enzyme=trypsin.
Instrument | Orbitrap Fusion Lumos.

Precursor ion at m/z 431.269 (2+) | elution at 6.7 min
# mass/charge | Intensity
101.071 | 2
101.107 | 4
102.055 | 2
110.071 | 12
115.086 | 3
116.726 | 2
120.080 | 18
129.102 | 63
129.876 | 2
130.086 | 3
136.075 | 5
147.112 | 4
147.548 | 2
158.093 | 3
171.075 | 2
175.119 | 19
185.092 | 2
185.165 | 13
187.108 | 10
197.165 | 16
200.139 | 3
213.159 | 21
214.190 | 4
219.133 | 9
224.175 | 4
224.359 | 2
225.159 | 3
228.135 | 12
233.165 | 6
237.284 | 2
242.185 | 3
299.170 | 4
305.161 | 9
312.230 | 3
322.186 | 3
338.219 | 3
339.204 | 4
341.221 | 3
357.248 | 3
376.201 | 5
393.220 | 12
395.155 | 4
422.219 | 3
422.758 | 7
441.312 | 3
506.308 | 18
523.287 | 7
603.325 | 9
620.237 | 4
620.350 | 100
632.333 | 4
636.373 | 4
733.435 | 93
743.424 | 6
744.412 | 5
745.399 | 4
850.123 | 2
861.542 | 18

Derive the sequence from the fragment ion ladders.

Neutral precursor mass: 860.523 Da, from m/z 431.269 at charge 2+.

y series (read from the C-terminus; start 19.018, water plus a proton):
y1 175.119: +156.101 = R
y2 322.186: +147.067 = F
y3 393.220: +71.034 = A
y4 506.308: +113.088 = L/I
y5 620.350: +114.042 = N
y6 733.435: +113.085 = L/I
End of the y ladder to MH+: 128.10 = K

With a calculated mass of 860.523 Da, KLNLAFR is the matched peptide. Note that the steps do not separate L from I.

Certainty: 0.99
Marked peaks: a1+ (101.107), immonium F (120.080), y1-NH3+ (158.093), y1+ (175.119), int(LN-CO) (200.139), a2+ (214.190), b2-H2O+ (224.175), b2-NH3+ (225.159), int(LN) (228.135), b2+ (242.185), int(NLA) (299.170), y2-NH3+ (305.161), y2+ (322.186), b3-H2O+ (338.219), b3-NH3+ (339.204), y3-NH3+ (376.201), y3+ (393.220), parent-NH3++ (422.758), y4+ (506.308), y5-NH3+ (603.325), y5+ (620.350), y6+ (733.435)